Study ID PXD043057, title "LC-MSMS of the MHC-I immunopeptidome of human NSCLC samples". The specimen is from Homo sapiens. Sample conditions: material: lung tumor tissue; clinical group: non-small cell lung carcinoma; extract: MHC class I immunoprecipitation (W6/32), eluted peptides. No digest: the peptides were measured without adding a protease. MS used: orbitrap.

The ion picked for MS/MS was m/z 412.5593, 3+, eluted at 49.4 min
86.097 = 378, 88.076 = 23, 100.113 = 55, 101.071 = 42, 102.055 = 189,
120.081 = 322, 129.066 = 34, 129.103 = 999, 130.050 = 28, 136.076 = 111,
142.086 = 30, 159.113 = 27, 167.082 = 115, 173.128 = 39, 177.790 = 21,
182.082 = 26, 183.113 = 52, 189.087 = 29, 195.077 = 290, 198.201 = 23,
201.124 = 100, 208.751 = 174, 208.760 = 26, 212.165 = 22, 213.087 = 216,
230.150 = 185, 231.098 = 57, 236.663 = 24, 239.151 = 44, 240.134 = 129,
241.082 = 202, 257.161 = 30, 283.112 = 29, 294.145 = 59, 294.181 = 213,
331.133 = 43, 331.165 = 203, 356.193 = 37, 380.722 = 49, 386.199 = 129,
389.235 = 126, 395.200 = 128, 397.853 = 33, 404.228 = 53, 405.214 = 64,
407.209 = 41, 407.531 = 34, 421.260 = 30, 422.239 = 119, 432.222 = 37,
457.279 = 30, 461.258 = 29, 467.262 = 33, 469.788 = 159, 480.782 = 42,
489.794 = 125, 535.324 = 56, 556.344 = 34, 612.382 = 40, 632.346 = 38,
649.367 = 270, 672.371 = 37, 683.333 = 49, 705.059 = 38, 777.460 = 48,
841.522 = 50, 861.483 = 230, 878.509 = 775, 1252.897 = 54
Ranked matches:
1. EEVTKNLQKF, probability 99%
Mods: none | Formula: C55H90N14O18 | Theoretical neutral mass: 1234.6558 Da | Precursor mass error: +0.3 ppm | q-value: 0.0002 | Source protein: Plectin (PLEC, Q15149) | Location: 4056-4065 | Species: Homo sapiens | Observed mass: 1234.656 Da
Assignments:
| m/z | ion |
|---|---|
| 878.51 | y7 |
| 86.10 | Imm-L/I |
| 120.08 | Imm-F |
| 649.37 | y5 |
| 861.48 | y7-NH3 |
| 294.18 | y2 |
| 241.08 | b2-H2O |
| 102.06 | a1 |
| 230.15 | TK internal |
| 389.24 | y6 2+ |
| 422.24 | y3 |
| 201.12 | VT internal |
| 405.21 | y3-NH3 |
| 231.10 | a2 |
| 535.32 | y4 |
| 404.23 | y3-H2O |
| 183.11 | VT-H2O internal |
| 683.33 | b6-H2O |
| 380.72 | y6-NH3 2+ |
| 777.46 | y6 |
| 480.78 | y8-NH3 2+ |
| 101.07 | Imm-Q |
| 173.13 | VT-CO internal |
| 632.35 | y5-NH3 |
| 356.19 | NLQ internal |
| 457.28 | TKNL internal |
| 257.16 | QK internal |